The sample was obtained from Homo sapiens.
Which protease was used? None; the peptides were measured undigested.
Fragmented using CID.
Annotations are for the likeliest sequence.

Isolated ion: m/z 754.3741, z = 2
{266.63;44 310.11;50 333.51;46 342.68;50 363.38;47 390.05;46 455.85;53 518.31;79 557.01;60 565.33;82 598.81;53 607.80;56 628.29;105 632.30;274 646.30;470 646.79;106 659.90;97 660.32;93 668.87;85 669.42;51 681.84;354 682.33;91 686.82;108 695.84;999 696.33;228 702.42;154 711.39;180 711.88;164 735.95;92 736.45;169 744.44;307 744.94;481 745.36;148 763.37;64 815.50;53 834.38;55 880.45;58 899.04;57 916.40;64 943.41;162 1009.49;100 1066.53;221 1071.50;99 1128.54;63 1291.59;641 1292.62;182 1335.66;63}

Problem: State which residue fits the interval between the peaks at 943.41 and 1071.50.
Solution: Delta = 128.09; match: lysine (K) (residue mass 128.09).

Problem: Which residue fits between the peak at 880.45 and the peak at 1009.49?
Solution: gap=129.04; residue=glutamate (E); residue mass=129.04

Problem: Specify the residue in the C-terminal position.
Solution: Residue: valine (V).

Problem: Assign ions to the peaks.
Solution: 565.33 -> y5; 880.45 -> y7 +EW; 1009.49 -> y8 +E; 1066.53 -> y9 +G; 628.29 -> b7; 943.41 -> b9 +EW; 1071.50 -> b10 +K; 1128.54 -> b11 +G; 1291.59 -> b12 +Y; 646.30 -> b12²⁺; 695.84 -> b13²⁺ +V; 686.82 -> b13-H2O²⁺; 745.36 -> p-H2O²⁺

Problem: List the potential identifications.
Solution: AADALGEEWKGYVV
Confidence: 0.99

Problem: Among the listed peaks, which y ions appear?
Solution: y5, y7, y8 and y9.

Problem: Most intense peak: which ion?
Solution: You are looking at b13²⁺ at m/z 695.84, which corresponds to the first 13 residues (AADALGEEWKGYV), charge 2+.

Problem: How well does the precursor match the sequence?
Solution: Theory gives m/z 754.3750; the error is then -1.2 ppm.

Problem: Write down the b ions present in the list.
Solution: b7, b9, b10, b11, b12 and b13.